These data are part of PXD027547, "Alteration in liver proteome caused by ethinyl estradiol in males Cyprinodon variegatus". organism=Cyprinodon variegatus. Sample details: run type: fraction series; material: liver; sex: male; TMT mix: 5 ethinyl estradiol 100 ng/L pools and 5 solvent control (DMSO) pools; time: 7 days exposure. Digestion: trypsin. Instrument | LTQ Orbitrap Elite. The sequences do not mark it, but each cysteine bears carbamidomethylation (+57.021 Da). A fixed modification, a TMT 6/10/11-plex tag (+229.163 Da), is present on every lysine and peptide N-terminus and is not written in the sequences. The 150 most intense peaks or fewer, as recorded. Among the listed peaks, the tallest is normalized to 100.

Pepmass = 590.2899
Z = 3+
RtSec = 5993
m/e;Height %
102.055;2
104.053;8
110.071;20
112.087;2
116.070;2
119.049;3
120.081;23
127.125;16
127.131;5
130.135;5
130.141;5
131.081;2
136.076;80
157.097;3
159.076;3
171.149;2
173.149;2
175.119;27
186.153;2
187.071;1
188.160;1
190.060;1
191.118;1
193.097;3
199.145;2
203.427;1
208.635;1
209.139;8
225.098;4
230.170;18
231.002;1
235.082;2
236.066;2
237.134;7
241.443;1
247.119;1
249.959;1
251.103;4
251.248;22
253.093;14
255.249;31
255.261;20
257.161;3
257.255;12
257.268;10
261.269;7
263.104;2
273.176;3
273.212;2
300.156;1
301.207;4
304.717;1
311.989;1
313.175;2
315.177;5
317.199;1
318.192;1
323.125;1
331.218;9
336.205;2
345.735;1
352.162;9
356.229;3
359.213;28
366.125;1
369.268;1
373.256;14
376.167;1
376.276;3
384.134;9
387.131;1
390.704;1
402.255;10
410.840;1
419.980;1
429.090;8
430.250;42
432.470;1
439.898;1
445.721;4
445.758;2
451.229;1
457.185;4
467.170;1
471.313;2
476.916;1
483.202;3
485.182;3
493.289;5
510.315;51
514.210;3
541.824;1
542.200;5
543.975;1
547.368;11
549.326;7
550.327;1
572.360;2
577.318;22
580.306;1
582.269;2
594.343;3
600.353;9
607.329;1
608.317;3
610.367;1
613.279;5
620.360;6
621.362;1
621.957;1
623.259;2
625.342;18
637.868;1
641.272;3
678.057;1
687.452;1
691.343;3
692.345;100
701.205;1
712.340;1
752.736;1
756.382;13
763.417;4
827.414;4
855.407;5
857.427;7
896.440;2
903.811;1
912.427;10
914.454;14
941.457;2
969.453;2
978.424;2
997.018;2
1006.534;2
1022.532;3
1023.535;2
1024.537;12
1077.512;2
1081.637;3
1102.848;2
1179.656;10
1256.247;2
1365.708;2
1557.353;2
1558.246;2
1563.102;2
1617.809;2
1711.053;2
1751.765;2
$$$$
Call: EAFDYGTMDHVVR, 0.99
Modifications: only the fixed ones
Chemical formula: C75[13C]4H118N19[15N]O24S
Bond coverage: 11 of 12
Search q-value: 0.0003
Organism: Cyprinodon variegatus
Observed mass: 1767.848 Da
Residues whose order the peaks leave open: none
Peak labels:
mz,ion
102.06,Imm-E
104.05,Imm-M
110.07,Imm-H
112.09,Imm-R-NH3
120.08,Imm-F
127.13,reporter ion
127.13,reporter ion
130.14,reporter ion
130.14,reporter ion
131.08,int(GT-CO)
136.08,Imm-Y
159.08,int(GT)
171.15,int(VV-CO)
175.12,y1+
199.15,int(VV)
209.14,int(HV-CO)
225.10,int(DH-CO)
230.17,tag ion
237.13,int(HV)
253.09,int(DH)
257.16,y2-NH3+
263.10,int(FD)
313.18,y5++
331.22,a1+
336.21,int(HVV)
352.16,int(DHV)
356.23,y3-NH3+
359.21,b1+
373.26,y3+
384.13,int(MDH)
402.26,a2+
430.25,b2+
451.23,int(DHVV)
483.20,int(MDHV)
485.18,int(TMDH)
493.29,y4-NH3+
510.32,y4+
549.33,a3+
550.33,a3+ isotope
577.32,b3+
607.33,y5-H2O+
608.32,y5-NH3+
625.34,y5+
692.35,b4+
756.38,y6+
827.41,a5+
855.41,b5+
857.43,y7+
896.44,y8-H2O+
912.43,b6+
914.45,y8+
1077.51,y9+
Looks chimeric with: ALGEYLER (2+), giving b3+ 471.31, y4+ 580.31, b4+ 600.35, b5+ 763.42